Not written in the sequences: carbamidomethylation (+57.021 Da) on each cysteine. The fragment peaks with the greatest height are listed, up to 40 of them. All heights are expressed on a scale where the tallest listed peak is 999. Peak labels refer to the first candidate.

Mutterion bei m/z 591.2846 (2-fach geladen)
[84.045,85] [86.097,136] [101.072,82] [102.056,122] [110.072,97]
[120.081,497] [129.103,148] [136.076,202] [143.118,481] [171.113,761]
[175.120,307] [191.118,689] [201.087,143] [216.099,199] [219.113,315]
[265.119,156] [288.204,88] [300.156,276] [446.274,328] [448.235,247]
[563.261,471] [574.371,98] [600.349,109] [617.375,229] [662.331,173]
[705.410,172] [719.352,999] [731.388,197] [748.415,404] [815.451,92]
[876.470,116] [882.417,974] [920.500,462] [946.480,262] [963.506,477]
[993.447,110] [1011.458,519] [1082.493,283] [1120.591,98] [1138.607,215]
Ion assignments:
mz,ion
719.352,y6
882.417,y7
171.113,b2
1011.458,y8
143.118,a2
563.261,y4
175.120,y1
1082.493,y9
300.156,b3
448.235,y3
136.076,immonium Y
662.331,y5
201.087,int. AE
86.097,immonium L/I
102.056,immonium E
993.447,y8-H2O
288.204,y2
84.045,immonium E-H2O
ID: VAEYGVDCLR
Estimated confidence: confident
Chemical formula: C50H80N14O17S; Theoretical neutral mass: 1180.5547 Da; Bonds covered: 9 of 9; Protein: 4-hydroxy-3-methylbut-2-en-1-yl diphosphate synthase (flavodoxin) (ispG, A0AB37VL65); Species: Enterobacter cloacae; Stretches of unproven order: none

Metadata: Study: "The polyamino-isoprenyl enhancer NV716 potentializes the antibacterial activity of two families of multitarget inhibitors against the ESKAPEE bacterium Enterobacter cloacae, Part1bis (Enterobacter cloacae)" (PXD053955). Origin (species): Enterobacter cloacae. Recorded for this sample: strain: ATCC 23355; material: cell lysate; extract: streptavidin enrichment of click-labelled proteins. For digestion, trypsin was used. Instrument: Q Exactive Plus. Note that fragments of known charge are reported as if singly charged.